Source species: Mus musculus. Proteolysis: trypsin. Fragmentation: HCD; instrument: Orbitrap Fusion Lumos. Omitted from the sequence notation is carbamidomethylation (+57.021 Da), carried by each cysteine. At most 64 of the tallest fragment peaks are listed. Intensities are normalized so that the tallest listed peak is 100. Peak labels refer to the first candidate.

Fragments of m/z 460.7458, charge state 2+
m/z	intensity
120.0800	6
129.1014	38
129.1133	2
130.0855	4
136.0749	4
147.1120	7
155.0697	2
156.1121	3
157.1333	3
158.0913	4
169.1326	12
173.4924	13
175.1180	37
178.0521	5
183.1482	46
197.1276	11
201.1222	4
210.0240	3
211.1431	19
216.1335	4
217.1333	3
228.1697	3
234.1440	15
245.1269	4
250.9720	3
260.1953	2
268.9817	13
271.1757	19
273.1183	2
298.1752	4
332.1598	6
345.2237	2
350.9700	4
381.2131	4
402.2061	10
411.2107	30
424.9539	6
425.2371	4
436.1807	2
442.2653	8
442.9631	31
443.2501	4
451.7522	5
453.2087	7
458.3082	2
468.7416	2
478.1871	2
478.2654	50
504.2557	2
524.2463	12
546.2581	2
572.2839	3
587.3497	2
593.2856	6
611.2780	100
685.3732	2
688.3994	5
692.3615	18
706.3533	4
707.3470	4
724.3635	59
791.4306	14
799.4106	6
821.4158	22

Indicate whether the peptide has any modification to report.
No, nothing to report.

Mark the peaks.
[(175.12, "y1"), (453.21, "y3"), (524.25, "y4"), (611.28, "y5"), (724.36, "y6"), (821.42, "y7"), (411.21, "y7^2"), (197.13, "b2"), (158.09, "y1-17"), (273.12, "y2-17"), (436.18, "y3-17"), (706.35, "y6-18"), (402.21, "y7-18^2"), (169.13, "a2"), (183.15, "internal PL-28"), (201.12, "internal LS"), (211.14, "internal PL"), (298.18, "internal PLS"), (129.11, "R immonium"), (136.07, "Y immonium")]

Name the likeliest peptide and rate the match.
VPLSAYDR, probability 0.99
Probably mixed in: KVVDPFSK (2+), giving y1 147.11, b2 228.17, y2 234.14, y3 381.21, b4 442.27, y4 478.27, y6 692.36, y7 791.43